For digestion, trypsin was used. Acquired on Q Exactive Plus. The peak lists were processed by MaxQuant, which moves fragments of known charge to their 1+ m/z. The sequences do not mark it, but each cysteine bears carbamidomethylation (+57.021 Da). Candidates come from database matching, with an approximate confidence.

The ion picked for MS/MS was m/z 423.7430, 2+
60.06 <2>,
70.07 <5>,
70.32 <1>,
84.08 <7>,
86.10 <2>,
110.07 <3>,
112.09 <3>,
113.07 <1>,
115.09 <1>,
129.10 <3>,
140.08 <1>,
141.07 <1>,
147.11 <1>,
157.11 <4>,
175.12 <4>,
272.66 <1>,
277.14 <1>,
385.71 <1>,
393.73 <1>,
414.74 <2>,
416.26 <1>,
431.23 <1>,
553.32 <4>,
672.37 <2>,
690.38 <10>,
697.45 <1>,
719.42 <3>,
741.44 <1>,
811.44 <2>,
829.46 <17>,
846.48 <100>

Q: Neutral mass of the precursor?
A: With 1.00728 as the proton mass, (m/z − 1.00728) × 2 = 845.471 Da.

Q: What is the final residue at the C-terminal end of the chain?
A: R, arginine.

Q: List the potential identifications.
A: RHHLAGR
Estimated probability: 0.99
Other possibilities: none close

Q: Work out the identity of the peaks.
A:
| m/z | ion |
|---|---|
| 86.10 | Imm-L/I |
| 110.07 | Imm-H |
| 112.09 | Imm-R-NH3 |
| 157.11 | y1-H2O |
| 175.12 | y1 |
| 272.66 | b4²⁺ |
| 277.14 | b2-NH3 |
| 414.74 | parent-H2O²⁺ |
| 416.26 | y4 |
| 431.23 | b3 |
| 553.32 | y5 |
| 672.37 | b6 |
| 690.38 | y6 |
| 846.48 | parent |

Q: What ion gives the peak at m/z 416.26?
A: That's y4 at m/z 416.26, in other words the last 4 residues (LAGR), charge 1+.

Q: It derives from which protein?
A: Alpha-1,4 glucan phosphorylase (TUM16652_09020, A0ABD0BL96), residues 287 to 293; it is shared, with other genes numbering 9.

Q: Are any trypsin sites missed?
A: Missed sites: 1, after R1.

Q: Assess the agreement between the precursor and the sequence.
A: -2.1 ppm, based on a calculated m/z of 423.7439.